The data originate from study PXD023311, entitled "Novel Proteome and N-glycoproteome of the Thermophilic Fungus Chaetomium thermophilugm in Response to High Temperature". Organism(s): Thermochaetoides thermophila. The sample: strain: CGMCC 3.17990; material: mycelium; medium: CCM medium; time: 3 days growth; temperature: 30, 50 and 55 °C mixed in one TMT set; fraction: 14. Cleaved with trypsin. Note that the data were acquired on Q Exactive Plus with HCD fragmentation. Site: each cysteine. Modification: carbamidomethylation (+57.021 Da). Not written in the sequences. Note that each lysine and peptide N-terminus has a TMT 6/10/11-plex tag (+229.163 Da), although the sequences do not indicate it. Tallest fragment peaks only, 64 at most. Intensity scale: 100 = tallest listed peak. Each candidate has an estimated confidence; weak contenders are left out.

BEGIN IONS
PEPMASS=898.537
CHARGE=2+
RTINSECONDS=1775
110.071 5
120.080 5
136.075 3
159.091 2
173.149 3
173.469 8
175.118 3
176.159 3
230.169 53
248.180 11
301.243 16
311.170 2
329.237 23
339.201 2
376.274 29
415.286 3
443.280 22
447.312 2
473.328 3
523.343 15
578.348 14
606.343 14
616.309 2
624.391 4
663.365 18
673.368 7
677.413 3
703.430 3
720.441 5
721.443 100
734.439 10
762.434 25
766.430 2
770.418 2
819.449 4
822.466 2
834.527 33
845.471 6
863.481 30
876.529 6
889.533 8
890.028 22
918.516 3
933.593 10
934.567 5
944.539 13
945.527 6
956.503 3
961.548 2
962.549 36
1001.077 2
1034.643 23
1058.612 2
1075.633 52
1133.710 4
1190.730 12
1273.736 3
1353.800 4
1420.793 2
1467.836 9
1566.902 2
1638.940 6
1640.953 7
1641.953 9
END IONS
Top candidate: VNYGVTVLPTFK
Est. probability: 99%
Monoisotopic mass: 1795.0650 Da
Explained intensity: 85%
Bond coverage: 11 of 11
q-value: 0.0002
Protein: Maltose/maltodextrin-binding periplasmic protein (malE, P0AEX9)
Species: Escherichia coli
Observed mass: 1795.059 Da
Stretches of unproven order: none
Fragment annotation:
Imm-F	120.080
Imm-Y	136.075
cleaved tag	230.169
a1	301.243
b1	329.237
y1	376.274
a2	415.286
b2	443.280
y2	523.343
a3	578.348
b3	606.343
y3	624.391
b4	663.365
y4-H2O	703.430
y4	721.443
a5	734.439
b5	762.434
y5	834.527
b6-H2O	845.471
b6	863.481
precursor-H2O 2+	889.533
precursor-NH3 2+	890.028
y6	933.593
b7-H2O	944.539
b7-NH3	945.527
b7	962.549
y7	1034.643
b8-NH3	1058.612
b8	1075.633
y8	1133.710
y9	1190.730
b10	1273.736
y10	1353.800
b11	1420.793
y11	1467.836